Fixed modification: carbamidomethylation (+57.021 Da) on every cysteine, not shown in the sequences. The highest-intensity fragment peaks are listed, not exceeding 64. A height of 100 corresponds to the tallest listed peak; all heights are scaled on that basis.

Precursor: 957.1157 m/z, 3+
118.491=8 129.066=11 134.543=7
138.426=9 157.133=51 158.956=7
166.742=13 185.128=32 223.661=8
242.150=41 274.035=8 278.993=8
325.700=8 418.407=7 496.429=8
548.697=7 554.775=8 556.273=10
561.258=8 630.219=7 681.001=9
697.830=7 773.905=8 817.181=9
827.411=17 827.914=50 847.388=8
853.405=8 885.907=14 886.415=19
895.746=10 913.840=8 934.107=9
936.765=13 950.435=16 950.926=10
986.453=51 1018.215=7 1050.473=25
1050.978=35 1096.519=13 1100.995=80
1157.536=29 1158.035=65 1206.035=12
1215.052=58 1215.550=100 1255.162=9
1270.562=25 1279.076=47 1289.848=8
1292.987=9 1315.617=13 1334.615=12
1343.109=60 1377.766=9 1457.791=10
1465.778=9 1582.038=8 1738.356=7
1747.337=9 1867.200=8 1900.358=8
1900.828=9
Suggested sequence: ALGAQDLTEAEGWHFFCFQGEATRK
Posterior probability: 90%
Chemical formula: C128H185N35O39S; Calculated monoisotopic mass: 2868.3290 Da; Explained intensity: 62%; Bond coverage: 10 of 24; From protein: Thialysine N-epsilon-acetyltransferase (SAT2, Q96F10); Protein positions: 142-166; Protein's organism: Homo sapiens; Measured neutral mass: 2868.325 Da; Order not fixed by the main ion series: A1-L2, E9-A10, G12-F16, C17-K25
Fragment annotation: 129.07 (int GA); 157.13 (a2); 185.13 (b2); 242.15 (b3); 556.27 (b6); 885.91 (y14²⁺); 886.42 (y14²⁺ iso1); 895.75 (y23³⁺); 950.44 (y15²⁺); 1050.47 (y17²⁺); 1050.98 (y17²⁺ iso1); 1096.52 (y9); 1101.00 (y18²⁺); 1157.54 (y19²⁺); 1158.04 (y19²⁺ iso1); 1206.04 (y20-H2O²⁺); 1215.05 (y20²⁺); 1215.55 (y20²⁺ iso1); 1270.56 (y21-NH3²⁺); 1279.08 (y21²⁺); 1343.11 (y23²⁺)

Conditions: Species sampled: Homo sapiens. Conditions of this sample: clinical group: histologically normal; time: adult; material: liver; extract: SDS-PAGE gel protein fractionation; method: gel fractionation, LTQ Orbitrap Velos; fraction: 05. Protein cleavage by trypsin. Method used for fragmentation: HCD.